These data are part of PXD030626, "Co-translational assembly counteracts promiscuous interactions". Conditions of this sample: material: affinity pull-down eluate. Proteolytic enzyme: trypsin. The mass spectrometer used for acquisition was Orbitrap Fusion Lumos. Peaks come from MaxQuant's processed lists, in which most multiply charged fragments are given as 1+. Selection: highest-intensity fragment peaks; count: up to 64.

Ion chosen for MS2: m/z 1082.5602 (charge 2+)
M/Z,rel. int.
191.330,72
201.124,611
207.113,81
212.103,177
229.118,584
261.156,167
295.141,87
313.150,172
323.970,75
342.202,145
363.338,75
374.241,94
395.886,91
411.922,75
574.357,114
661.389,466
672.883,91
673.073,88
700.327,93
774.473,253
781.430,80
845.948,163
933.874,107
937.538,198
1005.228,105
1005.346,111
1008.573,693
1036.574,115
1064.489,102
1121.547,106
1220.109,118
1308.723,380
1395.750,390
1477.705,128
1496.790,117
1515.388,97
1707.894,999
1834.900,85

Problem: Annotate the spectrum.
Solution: y16 at 1707.89; y9 at 1008.57; a2 at 201.12; b2 at 229.12; y6 at 661.39; y13 at 1395.75; y12 at 1308.72; y7 at 774.47; y8 at 937.54; int(PN) at 212.10; int(PNT) at 313.15; y2 at 261.16; b3 at 342.20; y14 at 1496.79; y5 at 574.36; y3 at 374.24; int(PNT-H2O) at 295.14

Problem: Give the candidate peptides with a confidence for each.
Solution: DLLDPNTSSNVAYISSLLNK
Probability: 0.99

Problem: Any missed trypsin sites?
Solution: Missed cleavages: none.

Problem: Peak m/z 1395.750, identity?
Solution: The ion at m/z 1395.750 is y13, corresponding to the last 13 residues (SSNVAYISSLLNK), charge 1+.

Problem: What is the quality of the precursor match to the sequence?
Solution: Against the calculated m/z of 1082.5602, the error is 0.0 ppm.

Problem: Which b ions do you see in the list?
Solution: b2 and b3.